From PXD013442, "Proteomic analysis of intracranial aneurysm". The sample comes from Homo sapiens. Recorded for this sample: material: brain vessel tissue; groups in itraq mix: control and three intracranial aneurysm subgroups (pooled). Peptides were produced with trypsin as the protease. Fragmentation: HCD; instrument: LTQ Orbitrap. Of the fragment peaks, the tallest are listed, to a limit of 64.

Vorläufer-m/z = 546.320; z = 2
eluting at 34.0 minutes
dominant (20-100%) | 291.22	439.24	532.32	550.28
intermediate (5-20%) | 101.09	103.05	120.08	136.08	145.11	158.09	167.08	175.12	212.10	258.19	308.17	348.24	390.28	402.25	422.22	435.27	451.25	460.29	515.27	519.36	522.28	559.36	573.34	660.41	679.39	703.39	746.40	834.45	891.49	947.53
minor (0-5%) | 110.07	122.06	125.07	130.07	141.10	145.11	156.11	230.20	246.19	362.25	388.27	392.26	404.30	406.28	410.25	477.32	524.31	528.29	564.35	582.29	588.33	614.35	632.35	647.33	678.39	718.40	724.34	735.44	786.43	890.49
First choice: [iTRAQ4plex]-LC[Propionamide]TVATLR
Est. probability: 90%
Mods: an iTRAQ 4-plex tag on the N-terminus and propionamide on C2 | Molecular formula: C44[13C]3H86N13[15N]O13S | Calculated mass: 1090.6291 Da | Intensity explained: 19% | Cleavages seen: 6 of 7 | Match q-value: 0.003 | Protein's organism: Homo sapiens | Order not shown by the fragments: T6-L7
Annotation: 175.12 -> y1 +R, 460.29 -> y4 +ATL, 559.36 -> y5 +V, 660.41 -> y6 +T, 834.45 -> y7 +C[Propionamide], 258.19 -> b1 +[iTRAQ4plex]-L, 632.35 -> b4 +C[Propionamide]TV, 703.39 -> b5 +A, 158.09 -> y1-NH3, 515.27 -> b3-H2O, 614.35 -> b4-H2O, 786.43 -> b6-H2O, 230.20 -> a1, 145.11 -> cleaved tag